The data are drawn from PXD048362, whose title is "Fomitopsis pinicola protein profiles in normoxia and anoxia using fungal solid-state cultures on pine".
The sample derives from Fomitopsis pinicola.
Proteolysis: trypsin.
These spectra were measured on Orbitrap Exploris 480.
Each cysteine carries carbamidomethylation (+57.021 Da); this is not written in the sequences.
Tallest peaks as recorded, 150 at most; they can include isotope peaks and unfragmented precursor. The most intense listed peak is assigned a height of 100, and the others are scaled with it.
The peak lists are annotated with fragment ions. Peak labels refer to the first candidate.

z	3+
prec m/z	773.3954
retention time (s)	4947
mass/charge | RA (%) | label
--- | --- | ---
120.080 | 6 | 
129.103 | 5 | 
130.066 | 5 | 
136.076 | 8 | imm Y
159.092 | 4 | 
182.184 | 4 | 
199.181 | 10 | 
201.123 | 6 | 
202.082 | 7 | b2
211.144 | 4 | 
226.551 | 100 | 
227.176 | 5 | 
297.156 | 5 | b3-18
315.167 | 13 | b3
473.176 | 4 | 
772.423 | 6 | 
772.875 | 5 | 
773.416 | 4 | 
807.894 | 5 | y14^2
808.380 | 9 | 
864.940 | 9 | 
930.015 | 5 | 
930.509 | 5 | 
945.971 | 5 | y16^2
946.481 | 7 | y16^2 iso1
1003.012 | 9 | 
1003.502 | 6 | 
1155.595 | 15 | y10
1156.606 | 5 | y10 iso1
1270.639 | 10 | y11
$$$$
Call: NSLLYLACIDPAKDLTPEER
Probability correct: 0.90
Formula: C101H164N26O34S
Error: +0.9 ppm
Cleavages seen: 6 of 19
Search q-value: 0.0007
Residues whose order the peaks leave open: N1-S2, Y5-L6, A7-I9, P11-R20